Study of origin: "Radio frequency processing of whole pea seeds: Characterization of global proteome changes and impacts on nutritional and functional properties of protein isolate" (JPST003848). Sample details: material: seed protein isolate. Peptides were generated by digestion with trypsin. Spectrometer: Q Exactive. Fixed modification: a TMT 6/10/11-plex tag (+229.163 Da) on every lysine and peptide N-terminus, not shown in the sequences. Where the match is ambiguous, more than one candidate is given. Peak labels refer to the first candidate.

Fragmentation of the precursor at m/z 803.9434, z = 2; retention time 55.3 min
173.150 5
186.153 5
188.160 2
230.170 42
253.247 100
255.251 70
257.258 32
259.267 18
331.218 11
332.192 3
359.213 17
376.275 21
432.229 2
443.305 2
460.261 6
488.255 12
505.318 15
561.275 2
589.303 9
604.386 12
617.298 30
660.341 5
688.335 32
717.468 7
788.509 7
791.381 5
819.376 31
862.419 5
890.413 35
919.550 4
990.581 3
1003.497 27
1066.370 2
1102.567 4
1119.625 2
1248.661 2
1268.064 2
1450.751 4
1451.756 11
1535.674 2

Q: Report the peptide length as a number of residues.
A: Its length is 10 residues.

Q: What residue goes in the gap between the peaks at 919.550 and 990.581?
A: That is a gap of 71.031, so it matches alanine (A) (residue mass 71.037).

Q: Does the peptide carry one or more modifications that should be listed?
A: No.

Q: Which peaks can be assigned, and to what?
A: 376.275: y1 +K, 505.318: y2 +E, 604.386: y3 +V, 717.468: y4 +L, 788.509: y5 +A, 919.550: y6 +M, 990.581: y7 +A, 1119.625: y8 +E, 1248.661: y9 +E, 359.213: b1 +E, 488.255: b2 +E, 617.298: b3 +E, 688.335: b4 +A, 819.376: b5 +M, 890.413: b6 +A, 1003.497: b7 +L, 1102.567: b8 +V, 331.218: a1, 460.261: a2, 589.303: a3, 660.341: a4, 791.381: a5, 862.419: a6, 230.170: tag ion

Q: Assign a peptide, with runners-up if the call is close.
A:
1. EEEAMALVEK (confidence 0.99)

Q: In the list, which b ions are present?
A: b1, b2, b3, b4, b5, b6, b7 and b8.

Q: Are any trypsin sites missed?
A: No.

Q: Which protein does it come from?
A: Cytochrome P450 71A1 (KIW84_053466, A0A9D4WSV0, Pisum sativum), residues 88 to 97.